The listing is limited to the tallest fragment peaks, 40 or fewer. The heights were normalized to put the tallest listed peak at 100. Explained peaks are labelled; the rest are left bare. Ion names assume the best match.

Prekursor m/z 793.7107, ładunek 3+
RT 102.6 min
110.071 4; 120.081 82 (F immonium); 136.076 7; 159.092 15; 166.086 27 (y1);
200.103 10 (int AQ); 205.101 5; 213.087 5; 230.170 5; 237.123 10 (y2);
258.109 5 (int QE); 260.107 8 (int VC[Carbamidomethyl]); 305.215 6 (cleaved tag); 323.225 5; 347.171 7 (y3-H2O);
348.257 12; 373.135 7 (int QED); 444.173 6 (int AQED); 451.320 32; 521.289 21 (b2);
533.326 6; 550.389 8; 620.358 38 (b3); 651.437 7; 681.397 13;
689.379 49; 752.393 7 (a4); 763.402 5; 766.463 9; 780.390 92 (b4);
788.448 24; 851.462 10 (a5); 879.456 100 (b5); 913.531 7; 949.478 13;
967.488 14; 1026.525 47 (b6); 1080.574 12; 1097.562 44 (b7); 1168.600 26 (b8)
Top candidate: [TMTpro]-TDVC[Carbamidomethyl]VFAAQEDLETMQAF
Confidence: very strong
Mods: a TMTpro tag on the N-terminus and carbamidomethylation on C4
Formula: C97[13C]7H160N22[15N]2O35S2
Intensity explained: 68%
Bond coverage: 9 of 17
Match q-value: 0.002
Neutral mass: 2378.110 Da

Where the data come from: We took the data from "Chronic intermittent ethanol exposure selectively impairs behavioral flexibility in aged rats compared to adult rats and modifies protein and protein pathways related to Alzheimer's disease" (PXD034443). The analysed material came from Rattus norvegicus. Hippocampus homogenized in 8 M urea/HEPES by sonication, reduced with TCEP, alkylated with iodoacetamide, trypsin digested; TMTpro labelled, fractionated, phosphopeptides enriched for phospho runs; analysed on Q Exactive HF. Sample conditions: material: hippocampus; time: aged (70 weeks old at start); tmt mix: ethanol gavage and water gavage rats; fraction: 15. Proteins were digested with trypsin. Recorded on Q Exactive HF.